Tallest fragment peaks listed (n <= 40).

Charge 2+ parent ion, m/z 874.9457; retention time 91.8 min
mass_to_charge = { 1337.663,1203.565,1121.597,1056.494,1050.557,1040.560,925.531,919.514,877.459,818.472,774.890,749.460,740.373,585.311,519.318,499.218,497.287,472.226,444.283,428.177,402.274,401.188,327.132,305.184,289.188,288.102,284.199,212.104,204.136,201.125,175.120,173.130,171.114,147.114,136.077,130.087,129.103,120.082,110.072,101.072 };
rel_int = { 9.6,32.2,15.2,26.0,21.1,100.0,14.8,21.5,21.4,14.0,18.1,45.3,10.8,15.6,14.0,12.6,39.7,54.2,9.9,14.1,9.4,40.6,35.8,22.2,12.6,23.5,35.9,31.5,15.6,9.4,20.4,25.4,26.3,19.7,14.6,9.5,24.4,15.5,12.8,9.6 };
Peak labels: 147.114 = y1; 204.136 = y2; 305.184 = y3; 519.318 = y5; 818.472 = y8; 919.514 = y9; 1050.557 = y10; 1121.597 = y11; 1337.663 = y13; 774.890 = y15^2; 201.125 = b2; 129.103 = y1-H2O; 130.087 = y1-NH3; 173.130 = a2; 327.132 = internal PND; 428.177 = internal PNDT; 499.218 = internal PNDTA
First choice: SLPNDTAMTGEITLTGK [99%]
Precursor mass error: +6.1 ppm
Matched intensity: 33%
Cleavages seen: 10 of 16
Neutral mass: 1747.877 Da

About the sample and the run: Origin (species): Candida albicans. Proteins were cut into peptides with trypsin. The instrument was LTQ Orbitrap Elite, and the fragmentation method was HCD.